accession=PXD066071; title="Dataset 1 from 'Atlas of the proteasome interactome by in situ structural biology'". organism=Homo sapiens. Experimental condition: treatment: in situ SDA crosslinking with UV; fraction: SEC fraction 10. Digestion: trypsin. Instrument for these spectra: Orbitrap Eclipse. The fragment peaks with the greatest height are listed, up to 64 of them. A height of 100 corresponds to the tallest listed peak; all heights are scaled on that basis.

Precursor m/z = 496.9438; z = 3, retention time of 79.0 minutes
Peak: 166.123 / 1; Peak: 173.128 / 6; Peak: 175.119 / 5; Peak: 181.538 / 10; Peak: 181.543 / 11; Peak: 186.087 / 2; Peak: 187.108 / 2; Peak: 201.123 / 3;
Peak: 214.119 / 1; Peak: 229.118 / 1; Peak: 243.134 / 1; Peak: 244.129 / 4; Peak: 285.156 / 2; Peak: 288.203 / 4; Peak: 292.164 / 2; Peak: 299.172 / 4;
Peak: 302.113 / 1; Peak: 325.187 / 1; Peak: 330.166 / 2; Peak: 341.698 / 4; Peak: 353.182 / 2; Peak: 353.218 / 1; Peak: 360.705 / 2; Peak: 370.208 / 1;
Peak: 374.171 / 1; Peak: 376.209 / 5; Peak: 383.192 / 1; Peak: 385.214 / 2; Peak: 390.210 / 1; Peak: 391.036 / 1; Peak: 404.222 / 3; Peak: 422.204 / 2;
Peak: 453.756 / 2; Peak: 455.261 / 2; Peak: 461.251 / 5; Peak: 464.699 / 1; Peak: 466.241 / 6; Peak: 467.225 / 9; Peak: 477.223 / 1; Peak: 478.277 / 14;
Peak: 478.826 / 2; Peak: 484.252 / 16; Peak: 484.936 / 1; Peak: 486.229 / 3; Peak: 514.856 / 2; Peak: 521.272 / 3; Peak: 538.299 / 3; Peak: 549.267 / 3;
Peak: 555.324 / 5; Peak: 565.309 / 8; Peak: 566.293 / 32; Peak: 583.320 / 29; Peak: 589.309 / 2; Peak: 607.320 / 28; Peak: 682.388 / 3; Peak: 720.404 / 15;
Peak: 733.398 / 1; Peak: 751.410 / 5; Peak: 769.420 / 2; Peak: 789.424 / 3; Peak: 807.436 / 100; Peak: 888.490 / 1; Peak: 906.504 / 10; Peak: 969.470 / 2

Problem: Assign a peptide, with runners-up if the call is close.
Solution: {"QGLANVVSLEW(+3.99)LR": "90%"}

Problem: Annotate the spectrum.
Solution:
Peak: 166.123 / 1 [none]; Peak: 173.128 / 6 [int. SL-CO]; Peak: 175.119 / 5 [y1]; Peak: 181.538 / 10 [none]; Peak: 181.543 / 11 [none]; Peak: 186.087 / 2 [b2]; Peak: 187.108 / 2 [int. VS]; Peak: 201.123 / 3 [int. SL];
Peak: 214.119 / 1 [int. NV]; Peak: 229.118 / 1 [none]; Peak: 243.134 / 1 [int. LE]; Peak: 244.129 / 4 [none]; Peak: 285.156 / 2 [int. ANV]; Peak: 288.203 / 4 [y2]; Peak: 292.164 / 2 [none]; Peak: 299.172 / 4 [b3];
Peak: 302.113 / 1 [none]; Peak: 325.187 / 1 [none]; Peak: 330.166 / 2 [int. SLE]; Peak: 341.698 / 4 [none]; Peak: 353.182 / 2 [b4-NH3]; Peak: 353.218 / 1 [none]; Peak: 360.705 / 2 [y5^2]; Peak: 370.208 / 1 [b4];
Peak: 374.171 / 1 [none]; Peak: 376.209 / 5 [none]; Peak: 383.192 / 1 [none]; Peak: 385.214 / 2 [none]; Peak: 390.210 / 1 [none]; Peak: 391.036 / 1 [none]; Peak: 404.222 / 3 [y6^2]; Peak: 422.204 / 2 [none];
Peak: 453.756 / 2 [y7^2]; Peak: 455.261 / 2 [none]; Peak: 461.251 / 5 [y3-NH3]; Peak: 464.699 / 1 [none]; Peak: 466.241 / 6 [b5-H2O]; Peak: 467.225 / 9 [b5-NH3]; Peak: 477.223 / 1 [none]; Peak: 478.277 / 14 [y3];
Peak: 478.826 / 2 [none]; Peak: 484.252 / 16 [b5]; Peak: 484.936 / 1 [none]; Peak: 486.229 / 3 [none]; Peak: 514.856 / 2 [none]; Peak: 521.272 / 3 [none]; Peak: 538.299 / 3 [none]; Peak: 549.267 / 3 [none];
Peak: 555.324 / 5 [a6]; Peak: 565.309 / 8 [b6-H2O]; Peak: 566.293 / 32 [b6-NH3]; Peak: 583.320 / 29 [b6]; Peak: 589.309 / 2 [y4-H2O]; Peak: 607.320 / 28 [y4]; Peak: 682.388 / 3 [b7]; Peak: 720.404 / 15 [y5];
Peak: 733.398 / 1 [none]; Peak: 751.410 / 5 [b8-H2O]; Peak: 769.420 / 2 [b8]; Peak: 789.424 / 3 [y6-H2O]; Peak: 807.436 / 100 [y6]; Peak: 888.490 / 1 [y7-H2O]; Peak: 906.504 / 10 [y7]; Peak: 969.470 / 2 [none]